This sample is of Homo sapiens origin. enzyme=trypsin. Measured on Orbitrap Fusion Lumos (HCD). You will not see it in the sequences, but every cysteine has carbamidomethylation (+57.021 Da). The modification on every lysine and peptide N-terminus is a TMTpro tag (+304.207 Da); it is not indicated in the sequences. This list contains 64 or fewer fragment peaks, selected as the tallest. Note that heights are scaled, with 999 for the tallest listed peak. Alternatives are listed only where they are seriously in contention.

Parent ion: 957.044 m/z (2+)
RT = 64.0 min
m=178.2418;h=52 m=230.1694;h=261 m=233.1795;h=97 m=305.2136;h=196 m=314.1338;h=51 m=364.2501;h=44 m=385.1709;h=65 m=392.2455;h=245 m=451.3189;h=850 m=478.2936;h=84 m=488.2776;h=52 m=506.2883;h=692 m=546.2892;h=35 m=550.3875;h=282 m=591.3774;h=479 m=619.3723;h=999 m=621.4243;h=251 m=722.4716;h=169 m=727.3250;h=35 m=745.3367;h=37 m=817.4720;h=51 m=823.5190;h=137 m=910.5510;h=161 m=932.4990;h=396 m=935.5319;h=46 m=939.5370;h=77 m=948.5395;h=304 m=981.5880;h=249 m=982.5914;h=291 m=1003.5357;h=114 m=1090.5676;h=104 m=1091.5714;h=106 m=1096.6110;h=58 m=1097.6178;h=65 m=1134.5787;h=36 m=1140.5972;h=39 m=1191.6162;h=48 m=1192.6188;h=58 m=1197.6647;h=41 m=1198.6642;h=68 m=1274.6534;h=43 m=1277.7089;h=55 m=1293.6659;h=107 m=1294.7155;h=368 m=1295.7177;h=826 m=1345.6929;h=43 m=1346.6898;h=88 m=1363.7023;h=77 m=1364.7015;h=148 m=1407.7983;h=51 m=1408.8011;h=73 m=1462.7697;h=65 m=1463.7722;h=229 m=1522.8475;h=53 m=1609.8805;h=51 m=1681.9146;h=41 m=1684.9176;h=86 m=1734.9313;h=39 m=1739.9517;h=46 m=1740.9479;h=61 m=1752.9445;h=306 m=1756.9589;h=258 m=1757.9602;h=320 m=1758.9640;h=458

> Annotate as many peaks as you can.
451.3189 = y1 | 550.3875 = y2 | 621.4243 = y3 | 722.4716 = y4 | 823.5190 = y5 | 910.5510 = y6 | 981.5880 = y7 | 1096.6110 = y8 | 1197.6647 = y9 | 1294.7155 = y10 | 1407.7983 = y11 | 392.2455 = b1 | 506.2883 = b2 | 619.3723 = b3 | 817.4720 = b5 | 932.4990 = b6 | 1003.5357 = b7 | 1090.5676 = b8 | 1191.6162 = b9 | 1363.7023 = b11 | 1462.7697 = b12 | 488.2776 = b2-H2O | 1274.6534 = b10-H2O | 1345.6929 = b11-H2O | 364.2501 = a1 | 478.2936 = a2 | 591.3774 = a3 | 314.1338 = int PTD | 385.1709 = int PTDA | 305.2136 = cleaved tag | 982.5914 = y7 M+1 | 1091.5714 = b8 M+1 | 1097.6178 = y8 M+1 | 1192.6188 = b9 M+1 | 1408.8011 = y11 M+1

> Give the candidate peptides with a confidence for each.
* SNLPTDASTTAVK: 0.99